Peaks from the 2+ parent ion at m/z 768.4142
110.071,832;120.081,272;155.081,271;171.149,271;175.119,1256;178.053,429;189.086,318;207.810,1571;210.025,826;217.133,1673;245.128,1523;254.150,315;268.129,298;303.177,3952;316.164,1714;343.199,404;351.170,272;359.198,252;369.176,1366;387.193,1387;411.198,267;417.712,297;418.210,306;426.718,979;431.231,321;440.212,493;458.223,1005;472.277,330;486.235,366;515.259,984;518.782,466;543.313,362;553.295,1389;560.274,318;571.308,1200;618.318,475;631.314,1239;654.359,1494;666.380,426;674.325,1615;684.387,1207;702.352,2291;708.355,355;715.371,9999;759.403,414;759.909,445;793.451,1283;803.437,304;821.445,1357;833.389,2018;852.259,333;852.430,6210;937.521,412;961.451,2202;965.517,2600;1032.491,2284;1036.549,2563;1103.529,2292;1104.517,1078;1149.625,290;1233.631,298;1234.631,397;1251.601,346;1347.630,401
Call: LDGTLALHPTVDGAR
Estimated confidence: firm
Modified residues: none; Formula: C66H110N20O22; Mass error: +2.3 ppm; Explained intensity: 59%; Protein match: Anti-sigma factor antagonist (RAM_15870, A0A9R0NW19); Order not shown by the fragments: L1-D2, G3-T4, T10-V11, G13-A14
Fragment ions:
110.071,832 immonium H;120.081,272 unassigned;155.081,271 unassigned;171.149,271 unassigned;175.119,1256 y1;178.053,429 unassigned;189.086,318 unassigned;207.810,1571 unassigned;210.025,826 unassigned;217.133,1673 unassigned;245.128,1523 unassigned;254.150,315 unassigned;268.129,298 b3-H2O;303.177,3952 y3;316.164,1714 unassigned;343.199,404 int GTLA;351.170,272 unassigned;359.198,252 unassigned;369.176,1366 b4-H2O;387.193,1387 b4;411.198,267 unassigned;417.712,297 y8-H2O++;418.210,306 y4;426.718,979 y8++;431.231,321 unassigned;440.212,493 unassigned;458.223,1005 unassigned;472.277,330 unassigned;486.235,366 unassigned;515.259,984 unassigned;518.782,466 y10++;543.313,362 a6;553.295,1389 b6-H2O;560.274,318 unassigned;571.308,1200 b6;618.318,475 y6;631.314,1239 unassigned;654.359,1494 y13++;666.380,426 b7-H2O;674.325,1615 unassigned;684.387,1207 b7;702.352,2291 unassigned;708.355,355 unassigned;715.371,9999 y7;759.403,414 precursor-H2O++;759.909,445 precursor-NH3++;793.451,1283 a8;803.437,304 b8-H2O;821.445,1357 b8;833.389,2018 unassigned;852.259,333 unassigned;852.430,6210 y8;937.521,412 unassigned;961.451,2202 unassigned;965.517,2600 y9;1032.491,2284 unassigned;1036.549,2563 y10;1103.529,2292 unassigned;1104.517,1078 unassigned;1149.625,290 y11;1233.631,298 b12;1234.631,397 b12 iso1;1251.601,346 unassigned;1347.630,401 unassigned

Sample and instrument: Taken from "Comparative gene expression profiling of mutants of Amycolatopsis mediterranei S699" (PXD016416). The sample was prepared from Amycolatopsis mediterranei S699. Conditions of this sample: material: cells. Proteins were cut into peptides with trypsin. What were the spectra measured on? Q Exactive.